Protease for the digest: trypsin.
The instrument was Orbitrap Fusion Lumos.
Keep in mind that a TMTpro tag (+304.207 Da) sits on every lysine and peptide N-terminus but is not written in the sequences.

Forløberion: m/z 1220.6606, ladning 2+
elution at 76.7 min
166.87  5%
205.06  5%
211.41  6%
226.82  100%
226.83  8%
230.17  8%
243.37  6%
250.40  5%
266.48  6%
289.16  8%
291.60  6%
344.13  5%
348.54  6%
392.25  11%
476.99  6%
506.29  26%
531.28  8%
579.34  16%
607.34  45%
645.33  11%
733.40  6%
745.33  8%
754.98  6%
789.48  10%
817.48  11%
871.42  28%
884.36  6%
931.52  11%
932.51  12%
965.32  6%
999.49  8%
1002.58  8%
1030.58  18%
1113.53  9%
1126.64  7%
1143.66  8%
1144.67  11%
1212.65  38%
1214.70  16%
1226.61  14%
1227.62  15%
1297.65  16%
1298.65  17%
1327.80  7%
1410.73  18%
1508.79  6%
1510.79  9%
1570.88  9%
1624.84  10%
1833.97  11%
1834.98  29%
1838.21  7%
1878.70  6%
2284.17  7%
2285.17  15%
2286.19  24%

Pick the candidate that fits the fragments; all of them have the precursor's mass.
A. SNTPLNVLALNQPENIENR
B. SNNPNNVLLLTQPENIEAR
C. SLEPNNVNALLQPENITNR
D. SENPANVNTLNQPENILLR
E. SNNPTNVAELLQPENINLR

A. Matched b and y ions: 19 for A, 2 for B, 2 for C, 1 for D and 2 for E.

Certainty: very high, 99%
Labelled peaks:
* 289.16 = y2
* 392.25 = b1
* 506.29 = b2
* 531.28 = y4
* 579.34 = a3
* 607.34 = b3
* 645.33 = y5
* 789.48 = a5
* 817.48 = b5
* 871.42 = y7
* 931.52 = b6
* 932.51 = b6 isotope
* 999.49 = y8
* 1030.58 = b7
* 1113.53 = y9
* 1126.64 = b8-NH3
* 1143.66 = b8
* 1214.70 = b9
* 1226.61 = y10
* 1227.62 = y10 isotope
* 1297.65 = y11
* 1298.65 = y11 isotope
* 1327.80 = b10
* 1410.73 = y12
* 1833.97 = y16